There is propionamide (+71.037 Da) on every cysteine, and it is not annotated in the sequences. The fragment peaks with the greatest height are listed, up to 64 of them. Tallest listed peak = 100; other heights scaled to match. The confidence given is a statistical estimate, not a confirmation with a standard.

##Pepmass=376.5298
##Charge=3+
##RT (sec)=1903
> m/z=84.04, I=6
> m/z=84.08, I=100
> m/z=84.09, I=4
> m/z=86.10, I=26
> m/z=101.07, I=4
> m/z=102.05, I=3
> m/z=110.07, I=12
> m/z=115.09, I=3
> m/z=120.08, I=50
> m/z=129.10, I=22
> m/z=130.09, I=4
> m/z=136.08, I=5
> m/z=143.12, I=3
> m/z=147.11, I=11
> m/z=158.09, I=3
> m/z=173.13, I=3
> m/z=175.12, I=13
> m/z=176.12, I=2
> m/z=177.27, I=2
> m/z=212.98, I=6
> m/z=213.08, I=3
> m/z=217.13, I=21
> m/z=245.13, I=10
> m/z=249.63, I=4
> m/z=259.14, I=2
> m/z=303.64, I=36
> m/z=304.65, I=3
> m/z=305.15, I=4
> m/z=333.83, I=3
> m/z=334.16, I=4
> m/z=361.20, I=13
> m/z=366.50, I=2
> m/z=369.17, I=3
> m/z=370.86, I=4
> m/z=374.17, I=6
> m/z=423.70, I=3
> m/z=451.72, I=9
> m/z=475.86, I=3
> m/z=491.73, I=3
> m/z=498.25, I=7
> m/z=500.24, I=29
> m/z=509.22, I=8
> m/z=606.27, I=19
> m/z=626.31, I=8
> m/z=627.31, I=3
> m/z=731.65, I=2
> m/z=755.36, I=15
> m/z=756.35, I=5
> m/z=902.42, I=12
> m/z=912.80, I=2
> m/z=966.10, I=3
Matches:
1. KPFEQHWR (confidence 0.99)
PTMs: none; Calculated mass: 1126.5672 Da; Cleavages seen: 7 of 7; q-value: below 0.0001
Peak identities:
ion	m/z
imm. E-H2O	84.04
imm. K-NH3	84.08
imm. Q	101.07
imm. E	102.05
imm. H	110.07
imm. F	120.08
y1-NH3	158.09
y1	175.12
y3^2	249.63
y4-NH3^2	305.15
y7^3	333.83
y7^3 iso1	334.16
y2	361.20
y5-H2O^2	369.17
precursor-NH3^3	370.86
internal PFE	374.17
y6^2	451.72
y7-NH3^2	491.73
y3	498.25
y7^2	500.24
y4	626.31
y5	755.36
y6	902.42

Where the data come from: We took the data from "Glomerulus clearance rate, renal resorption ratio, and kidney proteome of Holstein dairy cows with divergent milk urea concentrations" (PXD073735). Species of origin: Bos taurus. Conditions of this sample: strain: German Holstein; material: kidney cortex and medulla; medium: total mixed ration, 15% crude protein. Enzyme used for proteolysis: trypsin. Recorded on Q Exactive HF.